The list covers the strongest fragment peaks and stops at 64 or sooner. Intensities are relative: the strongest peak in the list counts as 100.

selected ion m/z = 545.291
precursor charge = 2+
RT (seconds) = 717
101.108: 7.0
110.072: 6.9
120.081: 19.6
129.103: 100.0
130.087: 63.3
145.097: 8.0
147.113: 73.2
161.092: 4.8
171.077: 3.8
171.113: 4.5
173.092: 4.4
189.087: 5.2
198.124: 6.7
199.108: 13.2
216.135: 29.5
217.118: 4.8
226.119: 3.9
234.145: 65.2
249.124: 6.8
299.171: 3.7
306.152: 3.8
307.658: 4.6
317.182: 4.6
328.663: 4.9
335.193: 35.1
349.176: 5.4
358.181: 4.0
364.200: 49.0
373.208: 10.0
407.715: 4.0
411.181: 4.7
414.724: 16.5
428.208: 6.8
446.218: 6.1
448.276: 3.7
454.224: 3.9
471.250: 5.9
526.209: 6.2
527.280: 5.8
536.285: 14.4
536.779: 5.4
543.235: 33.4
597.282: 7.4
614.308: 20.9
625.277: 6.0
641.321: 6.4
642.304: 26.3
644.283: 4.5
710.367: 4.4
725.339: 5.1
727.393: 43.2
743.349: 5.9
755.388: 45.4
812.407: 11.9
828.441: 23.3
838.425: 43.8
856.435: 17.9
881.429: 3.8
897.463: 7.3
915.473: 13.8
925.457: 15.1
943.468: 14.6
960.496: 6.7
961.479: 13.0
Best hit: C(pyrocam)KRDVITSK
Probability: 0.70
Precursor neutral mass: 1088.567 Da
Interpreted peaks: 147.113 is y1, 234.145 is y2, 335.193 is y3, 448.276 is y4, 428.208 is b3, 543.235 is b4, 642.304 is b5, 755.388 is b6, 856.435 is b7, 943.468 is b8, 129.103 is y1-H2O, 130.087 is y1-NH3, 216.135 is y2-H2O, 217.118 is y2-NH3, 317.182 is y3-H2O, 411.181 is b3-NH3, 526.209 is b4-NH3, 625.277 is b5-NH3, 838.425 is b7-H2O, 925.457 is b8-H2O, 614.308 is a5, 727.393 is a6, 828.441 is a7, 915.473 is a8, 536.285 is p-H2O(2+), 536.779 is p-NH3(2+), 161.092 is int. TS-CO, 171.077 is int. TS-H2O, 189.087 is int. TS, 101.108 is imm. K

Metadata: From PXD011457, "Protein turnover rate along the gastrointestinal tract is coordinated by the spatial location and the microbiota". Material from Mus musculus was analysed. Sample conditions: fraction: SAX fraction pH 11. Enzymatic digestion was performed using trypsin. Note that fragmentation was by HCD.